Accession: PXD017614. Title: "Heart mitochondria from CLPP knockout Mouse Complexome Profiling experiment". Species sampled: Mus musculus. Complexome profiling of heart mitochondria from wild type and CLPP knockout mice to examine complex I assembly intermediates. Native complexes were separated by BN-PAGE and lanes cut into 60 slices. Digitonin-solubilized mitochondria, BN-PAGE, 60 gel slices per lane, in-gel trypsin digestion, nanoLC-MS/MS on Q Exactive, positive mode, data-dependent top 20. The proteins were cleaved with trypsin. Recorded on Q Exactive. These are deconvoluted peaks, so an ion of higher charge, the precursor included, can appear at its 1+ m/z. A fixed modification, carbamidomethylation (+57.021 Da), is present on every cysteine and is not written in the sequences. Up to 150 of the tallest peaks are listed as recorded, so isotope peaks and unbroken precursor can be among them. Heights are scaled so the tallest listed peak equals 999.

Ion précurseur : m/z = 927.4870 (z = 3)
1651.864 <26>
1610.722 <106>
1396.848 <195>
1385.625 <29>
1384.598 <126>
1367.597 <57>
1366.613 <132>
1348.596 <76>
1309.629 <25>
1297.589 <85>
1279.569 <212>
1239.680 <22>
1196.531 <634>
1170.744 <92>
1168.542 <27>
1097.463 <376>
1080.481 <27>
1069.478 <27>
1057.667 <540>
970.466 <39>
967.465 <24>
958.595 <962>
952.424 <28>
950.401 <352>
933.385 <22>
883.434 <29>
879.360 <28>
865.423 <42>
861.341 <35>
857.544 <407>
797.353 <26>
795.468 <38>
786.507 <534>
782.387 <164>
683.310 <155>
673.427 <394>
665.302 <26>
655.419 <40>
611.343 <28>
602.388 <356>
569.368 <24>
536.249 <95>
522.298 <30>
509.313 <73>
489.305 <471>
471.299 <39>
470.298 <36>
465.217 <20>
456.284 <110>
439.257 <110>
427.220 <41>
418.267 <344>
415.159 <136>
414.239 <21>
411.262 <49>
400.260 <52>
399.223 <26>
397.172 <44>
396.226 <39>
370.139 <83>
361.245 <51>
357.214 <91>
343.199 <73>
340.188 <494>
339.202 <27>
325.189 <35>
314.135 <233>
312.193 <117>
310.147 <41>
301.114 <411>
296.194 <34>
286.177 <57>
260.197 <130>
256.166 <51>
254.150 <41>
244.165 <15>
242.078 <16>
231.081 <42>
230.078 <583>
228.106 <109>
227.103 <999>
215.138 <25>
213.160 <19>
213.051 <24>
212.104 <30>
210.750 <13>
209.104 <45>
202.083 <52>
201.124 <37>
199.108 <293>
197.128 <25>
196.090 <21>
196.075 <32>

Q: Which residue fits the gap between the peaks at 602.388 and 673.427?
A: The difference is 71.039, which corresponds to alanine (A), residue mass 71.037.

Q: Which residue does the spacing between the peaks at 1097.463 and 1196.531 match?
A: Gap of 99.068 observed, consistent with residue mass 99.068 for valine (V).

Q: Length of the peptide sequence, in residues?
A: Number of residues: 27.

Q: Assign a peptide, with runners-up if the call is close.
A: NDANPETHAFVTSPEIVTALAIAGTLK (0.99)

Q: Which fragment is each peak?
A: 197.128 [internal-TL-H2O] | 199.108 [internal-PE-CO] | 201.124 [y(4)-NH3 2+] | 202.083 [a(2)] | 209.104 [internal-HA] | 212.104 [internal-NP] | 213.051 [b(2)-NH3] | 213.160 [internal-IV] | 215.138 [internal-TL] | 227.103 [internal-PE] | 228.106 [internal-PE isotope] | 230.078 [b(2)] | 231.081 [b(2) isotope] | 256.166 [internal-ALA] | 260.197 [y(2)] | 286.177 [internal-TAL] | 301.114 [b(3)] | 314.135 [internal-SPE] | 340.188 [internal-PEI] | 343.199 [internal-IAGT] | 357.214 [internal-TALA] | 361.245 [y(3)] | 400.260 [y(4)-H2O] | 415.159 [b(4)] | 418.267 [y(4)] | 427.220 [internal-SPEI] | 439.257 [internal-PEIV] | 471.299 [y(5)-H2O] | 489.305 [y(5)] | 536.249 [internal-PETHA] | 602.388 [y(6)] | 611.343 [internal-PEIVTA] | 655.419 [y(7)-H2O] | 673.427 [y(7)] | 786.507 [y(8)] | 797.353 [b(15)-NH3 2+] | 857.544 [y(9)] | 861.341 [b(8)-H2O] | 879.360 [b(8)] | 933.385 [b(9)-NH3] | 950.401 [b(9)] | 958.595 [y(10)] | 1057.667 [y(11)] | 1069.478 [a(10)] | 1097.463 [b(10)] | 1168.542 [a(11)] | 1170.744 [y(12)] | 1196.531 [b(11)] | 1279.569 [b(12)-H2O] | 1297.589 [b(12)] | 1366.613 [b(13)-H2O] | 1367.597 [b(13)-NH3] | 1384.598 [b(13)] | 1396.848 [y(14)] | 1610.722 [b(15)]

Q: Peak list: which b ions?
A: b2, b3, b4, b8, b9, b10, b11, b12, b13 and b15.

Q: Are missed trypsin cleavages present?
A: It has none.

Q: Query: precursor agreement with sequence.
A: Since the calculated m/z is 927.4870, the error works out to 0.0 ppm.

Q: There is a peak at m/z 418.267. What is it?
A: The peak at m/z 418.267 belongs to y(4), i.e. the last 4 residues (GTLK), charge 1+.